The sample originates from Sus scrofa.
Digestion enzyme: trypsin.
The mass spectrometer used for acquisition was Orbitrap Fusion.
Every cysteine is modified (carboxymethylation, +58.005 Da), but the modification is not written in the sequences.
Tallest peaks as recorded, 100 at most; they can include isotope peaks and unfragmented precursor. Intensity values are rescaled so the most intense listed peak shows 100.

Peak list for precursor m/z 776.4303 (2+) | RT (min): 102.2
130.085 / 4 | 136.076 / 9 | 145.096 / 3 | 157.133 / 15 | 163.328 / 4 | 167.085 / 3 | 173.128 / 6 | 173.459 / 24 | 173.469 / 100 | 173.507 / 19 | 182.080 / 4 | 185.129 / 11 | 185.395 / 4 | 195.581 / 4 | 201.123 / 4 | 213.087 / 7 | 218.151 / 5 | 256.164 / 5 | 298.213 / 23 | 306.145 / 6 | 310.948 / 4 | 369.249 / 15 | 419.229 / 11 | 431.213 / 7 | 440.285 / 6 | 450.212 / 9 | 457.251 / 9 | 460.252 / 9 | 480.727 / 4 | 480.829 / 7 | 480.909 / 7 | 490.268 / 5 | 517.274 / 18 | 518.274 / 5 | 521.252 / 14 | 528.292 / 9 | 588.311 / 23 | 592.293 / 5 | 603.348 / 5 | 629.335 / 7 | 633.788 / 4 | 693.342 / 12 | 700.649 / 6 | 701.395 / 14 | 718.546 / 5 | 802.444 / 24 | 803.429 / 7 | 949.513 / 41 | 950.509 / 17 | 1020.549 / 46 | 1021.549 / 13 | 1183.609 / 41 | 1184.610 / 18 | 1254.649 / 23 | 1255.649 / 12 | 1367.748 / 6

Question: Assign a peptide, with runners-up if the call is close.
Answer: ALLAYAFTLAGNQAK, near certain, 99%

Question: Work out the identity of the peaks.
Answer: 218.151: y2 | 460.252: y4 | 517.274: y5 | 588.311: y6 | 701.395: y7 | 802.444: y8 | 949.513: y9 | 1020.549: y10 | 1183.609: y11 | 1254.649: y12 | 185.129: b2 | 298.213: b3 | 369.249: b4 | 603.348: b6 | 130.085: y1-NH3 | 201.123: y2-NH3 | 157.133: a2 | 306.145: int. AYA | 419.229: int. LAYA | 136.076: imm Y | 518.274: y5 isotope | 950.509: y9 isotope | 1021.549: y10 isotope | 1184.610: y11 isotope | 1255.649: y12 isotope

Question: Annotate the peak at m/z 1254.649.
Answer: The ion y12 accounts for m/z 1254.649: the last 12 residues (AYAFTLAGNQAK), charge 1+.